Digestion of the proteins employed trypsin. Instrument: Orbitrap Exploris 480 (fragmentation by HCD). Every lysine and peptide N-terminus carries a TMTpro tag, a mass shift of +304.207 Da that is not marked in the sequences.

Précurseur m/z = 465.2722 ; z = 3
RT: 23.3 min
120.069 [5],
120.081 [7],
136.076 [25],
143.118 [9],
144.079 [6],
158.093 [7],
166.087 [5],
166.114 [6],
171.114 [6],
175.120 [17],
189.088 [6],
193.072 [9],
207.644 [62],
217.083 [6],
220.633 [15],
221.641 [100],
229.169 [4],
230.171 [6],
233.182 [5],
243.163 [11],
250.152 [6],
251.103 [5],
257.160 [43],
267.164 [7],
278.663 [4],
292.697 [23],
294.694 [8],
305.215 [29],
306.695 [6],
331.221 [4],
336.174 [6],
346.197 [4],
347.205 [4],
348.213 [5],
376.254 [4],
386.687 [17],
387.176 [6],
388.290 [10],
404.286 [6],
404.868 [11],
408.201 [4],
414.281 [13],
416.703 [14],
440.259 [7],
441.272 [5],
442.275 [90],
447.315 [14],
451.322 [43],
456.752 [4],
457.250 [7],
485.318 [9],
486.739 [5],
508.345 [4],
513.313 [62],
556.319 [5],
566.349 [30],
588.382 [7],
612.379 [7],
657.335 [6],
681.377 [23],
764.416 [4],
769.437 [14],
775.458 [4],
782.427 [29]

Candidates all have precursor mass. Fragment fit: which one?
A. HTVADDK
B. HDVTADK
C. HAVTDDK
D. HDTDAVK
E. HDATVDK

Best fit: C

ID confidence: fairly high, 95%
Interpreted peaks:
143.118: int. AV-CO
171.114: int. AV
189.088: int. TD-CO
217.083: int. TD
221.641: b1++
257.160: b2++
305.215: intact tag
306.695: b3++
348.213: b4-H2O++
414.281: a1
442.275: b1
451.322: y1
485.318: a2
513.313: b2
566.349: y2
612.379: b3
681.377: y3
764.416: y4-H2O
782.427: y4